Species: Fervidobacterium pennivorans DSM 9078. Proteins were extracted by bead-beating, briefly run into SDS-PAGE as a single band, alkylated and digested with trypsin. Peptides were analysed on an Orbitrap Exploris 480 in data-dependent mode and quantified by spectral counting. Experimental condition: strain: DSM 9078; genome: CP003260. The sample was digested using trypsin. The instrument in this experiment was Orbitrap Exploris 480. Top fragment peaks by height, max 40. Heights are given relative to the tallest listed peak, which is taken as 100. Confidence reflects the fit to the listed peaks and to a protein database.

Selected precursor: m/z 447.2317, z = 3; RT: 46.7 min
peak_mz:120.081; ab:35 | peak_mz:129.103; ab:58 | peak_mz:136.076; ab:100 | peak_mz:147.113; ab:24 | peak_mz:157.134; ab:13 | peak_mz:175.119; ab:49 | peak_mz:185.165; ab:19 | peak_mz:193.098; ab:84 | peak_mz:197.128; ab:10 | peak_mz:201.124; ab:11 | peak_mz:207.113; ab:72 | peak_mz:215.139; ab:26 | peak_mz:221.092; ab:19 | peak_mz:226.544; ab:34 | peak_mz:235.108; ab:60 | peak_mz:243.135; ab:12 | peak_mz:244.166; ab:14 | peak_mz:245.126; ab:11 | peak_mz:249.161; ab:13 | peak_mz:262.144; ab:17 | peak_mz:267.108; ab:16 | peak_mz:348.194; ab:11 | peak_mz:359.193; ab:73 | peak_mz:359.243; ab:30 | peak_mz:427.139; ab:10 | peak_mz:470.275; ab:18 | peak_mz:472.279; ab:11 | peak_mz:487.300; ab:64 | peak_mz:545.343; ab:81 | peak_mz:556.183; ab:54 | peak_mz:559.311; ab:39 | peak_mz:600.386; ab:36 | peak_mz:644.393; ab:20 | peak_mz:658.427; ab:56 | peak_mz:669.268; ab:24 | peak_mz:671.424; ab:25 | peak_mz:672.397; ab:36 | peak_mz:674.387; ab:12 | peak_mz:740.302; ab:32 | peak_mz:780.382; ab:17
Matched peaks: 175.12 [y1], 267.11 [b2], 359.24 [y3], 427.14 [b3], 470.28 [y4-NH3], 487.30 [y4], 556.18 [b4], 600.39 [y5], 669.27 [b5], 671.42 [y6], 740.30 [b6]
Likeliest peptide: HEC[Carbamidomethyl]ELALQALR (99%)
Molecular formula: C56H94N18O18S
Error: +1.4 ppm
Share of listed intensity explained: 27%
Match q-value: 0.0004
Protein match: Galactokinase (Ferpe_0844, H9UBR7)
Species: Fervidobacterium pennivorans
Neutral mass: 1338.673 Da